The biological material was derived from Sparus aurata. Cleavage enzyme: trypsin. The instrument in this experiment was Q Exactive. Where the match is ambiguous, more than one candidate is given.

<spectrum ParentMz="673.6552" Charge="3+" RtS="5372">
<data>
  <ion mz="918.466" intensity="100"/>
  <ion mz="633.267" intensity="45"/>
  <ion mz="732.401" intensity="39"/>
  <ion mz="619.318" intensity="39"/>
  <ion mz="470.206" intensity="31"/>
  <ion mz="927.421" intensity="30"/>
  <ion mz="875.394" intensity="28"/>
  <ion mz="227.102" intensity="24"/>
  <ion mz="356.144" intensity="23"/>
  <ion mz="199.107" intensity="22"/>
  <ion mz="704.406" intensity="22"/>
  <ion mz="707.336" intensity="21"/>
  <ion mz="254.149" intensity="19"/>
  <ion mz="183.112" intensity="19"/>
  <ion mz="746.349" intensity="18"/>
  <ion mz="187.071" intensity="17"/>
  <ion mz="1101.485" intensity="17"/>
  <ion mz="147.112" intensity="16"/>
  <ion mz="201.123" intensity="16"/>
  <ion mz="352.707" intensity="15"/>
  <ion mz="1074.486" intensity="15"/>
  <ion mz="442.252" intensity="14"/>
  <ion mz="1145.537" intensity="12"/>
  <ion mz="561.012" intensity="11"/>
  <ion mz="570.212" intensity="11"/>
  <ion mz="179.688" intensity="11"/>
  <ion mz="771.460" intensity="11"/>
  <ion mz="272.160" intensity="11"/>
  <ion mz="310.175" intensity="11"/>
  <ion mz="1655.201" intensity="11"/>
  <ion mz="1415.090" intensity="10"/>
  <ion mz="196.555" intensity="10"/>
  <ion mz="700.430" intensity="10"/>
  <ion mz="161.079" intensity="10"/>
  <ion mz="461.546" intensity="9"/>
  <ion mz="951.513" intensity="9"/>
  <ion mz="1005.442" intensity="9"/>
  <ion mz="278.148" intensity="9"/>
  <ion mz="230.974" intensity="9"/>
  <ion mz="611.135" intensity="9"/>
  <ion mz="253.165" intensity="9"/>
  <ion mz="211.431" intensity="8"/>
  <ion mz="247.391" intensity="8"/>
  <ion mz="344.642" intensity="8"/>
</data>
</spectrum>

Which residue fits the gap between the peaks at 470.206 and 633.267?
The match is tyrosine (Y): gap 163.061, residue mass 163.063.

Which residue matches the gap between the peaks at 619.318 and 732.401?
A residue mass of 113.084, that of leucine or isoleucine (L/I), matches the observed gap of 113.083.

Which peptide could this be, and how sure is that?
LREYGIADPEEIYC(+57.02)YK
Probability: 0.99

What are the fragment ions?
147.112: y1, 187.071: AD internal, 199.107: PE-CO internal, 227.102: PE internal, 253.165: b2-NH3, 310.175: y2, 356.144: PEE internal, 470.206: y3, 619.318: b5, 633.267: y4, 704.406: a6, 732.401: b6, 746.349: y5, 875.394: y6, 918.466: b8, 1101.485: y8
Likely co-fragmented peptide: ISAFGYLEC(+57.02)SAK [z=2] - 201.123: b2, 272.160: b3, 707.336: y6, 927.421: y8, 1074.486: y9